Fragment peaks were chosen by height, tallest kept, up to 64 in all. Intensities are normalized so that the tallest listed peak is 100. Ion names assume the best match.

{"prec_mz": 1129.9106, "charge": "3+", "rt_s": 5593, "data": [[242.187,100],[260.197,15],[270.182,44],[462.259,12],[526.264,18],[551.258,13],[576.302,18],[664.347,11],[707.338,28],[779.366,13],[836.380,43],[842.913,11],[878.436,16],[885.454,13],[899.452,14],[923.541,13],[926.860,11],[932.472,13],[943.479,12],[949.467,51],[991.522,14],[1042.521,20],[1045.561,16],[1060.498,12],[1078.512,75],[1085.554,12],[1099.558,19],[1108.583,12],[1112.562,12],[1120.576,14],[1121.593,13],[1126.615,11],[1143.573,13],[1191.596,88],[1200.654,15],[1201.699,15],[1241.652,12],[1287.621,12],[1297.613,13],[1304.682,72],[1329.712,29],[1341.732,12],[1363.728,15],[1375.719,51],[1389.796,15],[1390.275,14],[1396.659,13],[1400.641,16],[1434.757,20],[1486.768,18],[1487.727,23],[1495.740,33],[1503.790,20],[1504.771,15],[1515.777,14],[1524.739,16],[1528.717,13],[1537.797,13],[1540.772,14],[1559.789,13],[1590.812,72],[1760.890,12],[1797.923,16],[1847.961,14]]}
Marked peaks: 260.197 [y2]; 462.259 [y4]; 576.302 [y5]; 707.338 [y6]; 836.380 [y7]; 949.467 [y8]; 1078.512 [y9]; 1191.596 [y10]; 1304.682 [y11]; 1375.719 [y12]; 1503.790 [y13]; 1590.812 [y14]; 1760.890 [y16]; 1847.961 [y17]; 1495.740 [y27^2]; 1559.789 [y28^2]; 270.182 [b2]; 923.541 [b8]; 1540.772 [b13]; 842.913 [b15^2]; 1797.923 [b16]; 899.452 [b16^2]; 1042.521 [b19^2]; 1060.498 [y9-18]; 1486.768 [y13-17]; 242.187 [a2]; 526.264 [int(PNGEK)]
Best candidate: [Carbamidomethyl]-IVKPNGEKPDEFESGISQALLELEMNSDLK
P(correct): 0.50
Measured neutral mass: 3386.710 Da

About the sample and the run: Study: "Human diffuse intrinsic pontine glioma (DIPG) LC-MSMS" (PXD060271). Biological source: Homo sapiens. The sample: material: cells; extract: anti-Flag immunoprecipitation. The digestion used trypsin. The mass spectrometer used was Q Exactive HF, with HCD as the fragmentation method.